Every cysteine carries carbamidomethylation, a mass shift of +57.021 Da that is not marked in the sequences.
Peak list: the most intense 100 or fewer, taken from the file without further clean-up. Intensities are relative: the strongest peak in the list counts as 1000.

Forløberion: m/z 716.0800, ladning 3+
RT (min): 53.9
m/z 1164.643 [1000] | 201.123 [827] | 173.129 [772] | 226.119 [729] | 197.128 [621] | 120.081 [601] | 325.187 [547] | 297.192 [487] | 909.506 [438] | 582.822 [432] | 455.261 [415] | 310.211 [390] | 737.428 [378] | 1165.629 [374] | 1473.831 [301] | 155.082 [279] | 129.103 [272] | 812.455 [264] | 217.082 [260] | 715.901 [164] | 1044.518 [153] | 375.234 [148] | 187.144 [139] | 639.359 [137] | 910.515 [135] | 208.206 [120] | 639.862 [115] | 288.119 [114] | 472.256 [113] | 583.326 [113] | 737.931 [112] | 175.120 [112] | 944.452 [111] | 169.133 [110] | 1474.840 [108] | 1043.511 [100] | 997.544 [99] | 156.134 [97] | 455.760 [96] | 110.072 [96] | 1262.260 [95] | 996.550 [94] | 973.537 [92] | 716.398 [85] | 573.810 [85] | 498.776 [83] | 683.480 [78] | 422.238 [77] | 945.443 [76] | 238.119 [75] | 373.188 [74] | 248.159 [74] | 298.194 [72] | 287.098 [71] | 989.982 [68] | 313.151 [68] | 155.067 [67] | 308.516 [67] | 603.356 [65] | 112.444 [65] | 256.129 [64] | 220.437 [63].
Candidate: TVFPGAVPVLPASPPPKDSLR isolated at M+1 [0.90]
Monoisotopic mass: 2144.1994 Da; Backbone bonds with an ion: 9 of 20; Observed mass: 2145.218 Da (M+1 peak); Stretches of unproven order: T1-V2, F3-V7, P8-V9, P11-A12, P15-D18, S19-L20
Marked peaks: y_1 175.120, y_3 375.234, y_7 812.455, y_8 909.506, y_8++ 455.261, y_9 996.550, y_9++ 498.776, y_11 1164.643, y_11++ 582.822, y_12++ 639.359, y_14 1473.831, y_14++ 737.428, b_2 201.123, y_4-H2O 472.256, y_11-H2O++ 573.810, a_2 173.129, internal PG 155.082, internal VP-CO 169.133, internal VP 197.128, internal PGA 226.119, internal PAS-H2O 238.119, internal PAS 256.129, internal PVL 310.211, internal PGAV 325.187, internal FPGA 373.188, internal PGAVP 422.238, immonium F 120.081, y_8++ 13C 455.760, y_11++ 13C 583.326, y_12++ 13C 639.862, y_14++ 13C 737.931, y_8 13C 910.515, y_14 13C 1474.840

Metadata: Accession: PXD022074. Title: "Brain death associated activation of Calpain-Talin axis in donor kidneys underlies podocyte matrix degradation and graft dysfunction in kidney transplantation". The sample was obtained from Homo sapiens. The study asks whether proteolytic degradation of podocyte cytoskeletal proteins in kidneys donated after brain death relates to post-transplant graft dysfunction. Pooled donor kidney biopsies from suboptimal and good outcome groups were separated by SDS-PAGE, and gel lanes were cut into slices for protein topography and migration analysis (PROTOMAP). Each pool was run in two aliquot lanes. Conditions of this sample: run type: fraction series; material: kidney cortex biopsy, pooled; fraction: gel slice 07. Proteolysis: trypsin. Mass spectrometer used: Q Exactive HF.